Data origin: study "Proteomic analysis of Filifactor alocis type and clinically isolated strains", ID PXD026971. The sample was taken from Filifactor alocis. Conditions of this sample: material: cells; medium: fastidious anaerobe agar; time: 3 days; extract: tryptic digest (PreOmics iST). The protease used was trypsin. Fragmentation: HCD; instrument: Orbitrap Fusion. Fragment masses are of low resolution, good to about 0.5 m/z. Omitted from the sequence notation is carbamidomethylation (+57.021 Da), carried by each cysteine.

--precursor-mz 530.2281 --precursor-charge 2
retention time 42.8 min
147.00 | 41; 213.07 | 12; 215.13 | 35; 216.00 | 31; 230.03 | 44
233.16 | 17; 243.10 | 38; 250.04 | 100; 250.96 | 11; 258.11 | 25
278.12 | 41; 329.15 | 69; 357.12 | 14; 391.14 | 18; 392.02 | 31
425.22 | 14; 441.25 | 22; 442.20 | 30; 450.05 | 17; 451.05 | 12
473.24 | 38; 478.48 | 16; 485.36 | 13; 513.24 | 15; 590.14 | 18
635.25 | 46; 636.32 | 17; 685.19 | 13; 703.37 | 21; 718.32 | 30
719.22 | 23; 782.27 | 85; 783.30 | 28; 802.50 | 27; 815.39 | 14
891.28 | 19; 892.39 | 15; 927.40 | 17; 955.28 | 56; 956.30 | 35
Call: NYM[Oxidation]EDIMK
Match probability: 0.99
Elemental formula: C44H70N10O16S2
Theoretical neutral mass: 1058.4413 Da
Matched intensity: 41%
Bonds covered: 6 of 7
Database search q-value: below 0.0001
Protein: Copper amine oxidase-like N-terminal domain-containing protein (HMPREF0389_01643, D6GU53)
Protein positions: 125-132
Observed mass: 1058.442 Da
Order not fixed by the main ion series: E4-D5
Matched peaks: {"y1": 147.00, "a2": 250.04, "y2": 278.12, "y3": 391.14, "y6++": 392.02, "b3": 425.22, "y7++": 473.24, "y5": 635.25, "y5 iso1": 636.32, "y6": 782.27, "y6 iso1": 783.30, "y7-H2O": 927.40}